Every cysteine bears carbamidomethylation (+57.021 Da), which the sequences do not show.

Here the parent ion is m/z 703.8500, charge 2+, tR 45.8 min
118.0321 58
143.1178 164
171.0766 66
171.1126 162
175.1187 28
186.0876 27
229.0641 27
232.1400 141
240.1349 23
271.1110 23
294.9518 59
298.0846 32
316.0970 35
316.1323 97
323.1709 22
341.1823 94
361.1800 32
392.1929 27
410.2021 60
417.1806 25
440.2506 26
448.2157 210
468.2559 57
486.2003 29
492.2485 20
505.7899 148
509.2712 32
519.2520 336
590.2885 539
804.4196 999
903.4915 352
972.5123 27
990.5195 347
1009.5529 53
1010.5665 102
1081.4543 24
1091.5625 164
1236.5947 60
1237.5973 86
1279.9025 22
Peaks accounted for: 175.12: y(1), 232.14: y(2), 361.18: y(3), 448.22: y(4), 519.25: y(5), 590.29: y(6), 804.42: y(8), 903.49: y(9), 990.52: y(10), 1091.56: y(11), 316.13: b(2), 417.18: b(3), 972.51: y(10)-H2O, 486.20: b(4)-H2O
Call: [Acetyl]-LCTSVTLAASEGR
ID confidence: confident
Could also be: none
PTMs: acetylation on the N-terminus; Molecular formula: C57H99N17O22S; Calculated mass: 1405.6871 Da; Intensity explained: 69%; Organism: Homo sapiens; Observed mass: 1405.685 Da; Order taken from the database: L1-C2, T6-L7

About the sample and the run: Sample origin: Homo sapiens. Peptides were fragmented with HCD.